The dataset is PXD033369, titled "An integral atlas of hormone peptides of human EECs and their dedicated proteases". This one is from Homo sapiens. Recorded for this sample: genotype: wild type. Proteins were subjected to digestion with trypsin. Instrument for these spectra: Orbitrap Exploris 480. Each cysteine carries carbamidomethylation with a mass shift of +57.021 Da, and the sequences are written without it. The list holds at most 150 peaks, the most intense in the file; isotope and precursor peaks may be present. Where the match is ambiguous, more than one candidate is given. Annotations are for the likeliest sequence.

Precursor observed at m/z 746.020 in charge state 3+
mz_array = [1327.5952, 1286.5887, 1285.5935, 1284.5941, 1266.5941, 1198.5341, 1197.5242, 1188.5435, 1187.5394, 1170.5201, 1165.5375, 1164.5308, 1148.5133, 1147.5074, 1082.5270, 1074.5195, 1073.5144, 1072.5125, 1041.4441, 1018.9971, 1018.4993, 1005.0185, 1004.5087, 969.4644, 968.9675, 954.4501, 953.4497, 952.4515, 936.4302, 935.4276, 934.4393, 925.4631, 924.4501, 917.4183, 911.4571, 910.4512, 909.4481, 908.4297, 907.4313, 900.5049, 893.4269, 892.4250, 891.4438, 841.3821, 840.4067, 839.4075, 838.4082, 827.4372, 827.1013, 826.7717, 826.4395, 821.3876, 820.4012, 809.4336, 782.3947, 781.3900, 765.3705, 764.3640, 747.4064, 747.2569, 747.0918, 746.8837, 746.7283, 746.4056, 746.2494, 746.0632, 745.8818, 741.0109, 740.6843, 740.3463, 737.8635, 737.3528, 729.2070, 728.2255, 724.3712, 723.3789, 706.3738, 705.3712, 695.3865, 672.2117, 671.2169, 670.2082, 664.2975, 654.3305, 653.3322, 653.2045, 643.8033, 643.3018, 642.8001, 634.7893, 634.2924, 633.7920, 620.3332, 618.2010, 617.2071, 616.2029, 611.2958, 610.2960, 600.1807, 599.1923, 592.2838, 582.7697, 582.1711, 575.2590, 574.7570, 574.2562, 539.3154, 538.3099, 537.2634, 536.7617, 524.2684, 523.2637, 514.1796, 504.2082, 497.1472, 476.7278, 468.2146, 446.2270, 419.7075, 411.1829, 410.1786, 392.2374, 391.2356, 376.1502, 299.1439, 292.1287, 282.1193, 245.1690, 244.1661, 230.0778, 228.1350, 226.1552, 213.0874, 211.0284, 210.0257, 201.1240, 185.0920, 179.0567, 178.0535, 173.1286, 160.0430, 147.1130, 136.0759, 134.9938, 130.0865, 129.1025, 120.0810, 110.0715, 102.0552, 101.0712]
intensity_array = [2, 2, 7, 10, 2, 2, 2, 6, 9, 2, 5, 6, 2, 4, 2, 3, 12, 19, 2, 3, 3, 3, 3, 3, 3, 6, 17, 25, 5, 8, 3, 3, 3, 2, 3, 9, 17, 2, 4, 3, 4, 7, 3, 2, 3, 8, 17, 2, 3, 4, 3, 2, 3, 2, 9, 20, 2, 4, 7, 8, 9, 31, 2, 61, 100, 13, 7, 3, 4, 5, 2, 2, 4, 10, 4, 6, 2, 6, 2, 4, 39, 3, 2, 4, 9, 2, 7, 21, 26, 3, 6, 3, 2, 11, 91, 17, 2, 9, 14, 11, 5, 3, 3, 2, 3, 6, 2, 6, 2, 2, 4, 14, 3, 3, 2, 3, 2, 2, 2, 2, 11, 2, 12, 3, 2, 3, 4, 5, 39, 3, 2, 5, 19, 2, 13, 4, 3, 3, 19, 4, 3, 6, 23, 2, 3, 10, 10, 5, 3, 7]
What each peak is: 147.1130 y1 | 244.1661 y2 | 391.2356 y3 | 653.3322 y5 | 781.3900 y6 | 909.4481 y7 | 1072.5125 y8 | 536.7617 y8²⁺ | 1187.5394 y9 | 1284.5941 y10 | 642.8001 y10²⁺ | 282.1193 b3 | 410.1786 b4 | 523.2637 b5 | 610.2960 b6 | 723.3789 b7 | 838.4082 b8 | 419.7075 b8²⁺ | 952.4515 b9 | 476.7278 b9²⁺ | 1164.5308 b11 | 582.7697 b11²⁺ | 1327.5952 b12 | 664.2975 b12²⁺ | 129.1025 y1-H2O | 130.0865 y1-NH3 | 226.1552 y2-H2O | 764.3640 y6-NH3 | 891.4438 y7-H2O | 892.4250 y7-NH3 | 446.2270 y7-H2O²⁺ | 1170.5201 y9-NH3 | 633.7920 y10-H2O²⁺ | 634.2924 y10-NH3²⁺ | 968.9675 y16-H2O²⁺ | 592.2838 b6-H2O | 705.3712 b7-H2O | 820.4012 b8-H2O | 821.3876 b8-NH3 | 934.4393 b9-H2O | 935.4276 b9-NH3 | 468.2146 b9-NH3²⁺ | 1147.5074 b11-NH3 | 574.2562 b11-NH3²⁺ | 695.3865 a7 | 924.4501 a9 | 740.3463 parent-NH3³⁺ | 173.1286 int IS-CO | 185.0920 int PD-CO | 201.1240 int IS | 213.0874 int PD | 230.0778 int DN | 292.1287 int YQ | 376.1502 int PDY | 504.2082 int PDYQ | 101.0712 imm(Q) | 110.0715 imm(H) | 120.0810 imm(F) | 136.0759 imm(Y) | 245.1690 y2+i | 392.2374 y3+i | 411.1829 b4+i | 524.2684 b5+i | 537.2634 y8²⁺+i | 574.7570 b11-NH3²⁺+i | 575.2590 b11-NH3²⁺+2i | 611.2958 b6+i | 634.7893 y10-NH3²⁺+i | 643.3018 y10²⁺+i | 643.8033 y10²⁺+2i | 654.3305 y5+i | 706.3738 b7-H2O+i | 740.6843 parent-NH3³⁺+i | 765.3705 y6-NH3+i | 782.3947 y6+i | 839.4075 b8+i | 840.4067 b8+2i | 893.4269 y7-NH3+i | 910.4512 y7+i | 911.4571 y7+2i | 936.4302 b9-NH3+i | 953.4497 b9+i | 954.4501 b9+2i | 969.4644 y16-H2O²⁺+i | 1073.5144 y8+i | 1074.5195 y8+2i | 1148.5133 b11-NH3+i | 1165.5375 b11+i | 1188.5435 y9+i | 1285.5935 y10+i | 1286.5887 y10+2i
Peptide matches:
1. GSHQISLDNPDYQQDFFPK, probability 99%
Modified residues: none | Formula: C100H142N26O33 | Theoretical neutral mass: 2235.0233 Da | Matched intensity: 52% | Organism: Homo sapiens